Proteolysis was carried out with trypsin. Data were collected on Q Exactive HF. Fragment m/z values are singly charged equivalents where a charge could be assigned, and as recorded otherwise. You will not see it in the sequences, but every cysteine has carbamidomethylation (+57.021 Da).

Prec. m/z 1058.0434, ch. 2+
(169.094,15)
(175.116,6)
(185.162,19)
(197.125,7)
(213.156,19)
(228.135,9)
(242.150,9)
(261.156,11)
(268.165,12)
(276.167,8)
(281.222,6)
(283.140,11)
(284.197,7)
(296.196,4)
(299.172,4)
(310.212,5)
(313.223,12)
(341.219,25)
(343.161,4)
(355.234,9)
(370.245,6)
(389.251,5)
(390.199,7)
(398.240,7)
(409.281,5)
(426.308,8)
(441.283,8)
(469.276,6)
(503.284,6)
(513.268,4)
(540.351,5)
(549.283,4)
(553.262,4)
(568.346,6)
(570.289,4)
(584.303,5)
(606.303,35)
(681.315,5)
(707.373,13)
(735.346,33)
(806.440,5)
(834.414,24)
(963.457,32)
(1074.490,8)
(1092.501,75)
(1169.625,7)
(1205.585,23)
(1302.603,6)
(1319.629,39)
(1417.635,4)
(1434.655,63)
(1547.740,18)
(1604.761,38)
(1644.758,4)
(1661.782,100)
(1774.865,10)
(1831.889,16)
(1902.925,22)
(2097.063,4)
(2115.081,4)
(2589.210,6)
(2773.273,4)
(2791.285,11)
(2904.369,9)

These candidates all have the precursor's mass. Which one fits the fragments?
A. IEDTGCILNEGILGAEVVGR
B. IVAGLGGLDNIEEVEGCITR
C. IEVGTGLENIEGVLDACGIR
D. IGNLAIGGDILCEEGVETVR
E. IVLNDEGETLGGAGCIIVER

Final answer: B, IVAGLGGLDNIEEVEGCITR.

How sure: almost certain
Interpreted peaks:
276.167  y2
389.251  y3
549.283  y4
606.303  y5
735.346  y6
834.414  y7
963.457  y8
1092.501  y9
1205.585  y10
1319.629  y11
1434.655  y12
1547.740  y13
1604.761  y14
1661.782  y15
1774.865  y16
1831.889  y17
1902.925  y18
284.197  b3
341.219  b4
568.346  b7
1074.490  y9-H2O
1302.603  y11-NH3
1417.635  y12-NH3
1644.758  y15-NH3
313.223  a4
540.351  a7
2115.081  precursor
228.135  int(NI)
242.150  int(AGL)
299.172  int(AGLG)
343.161  int(LDN)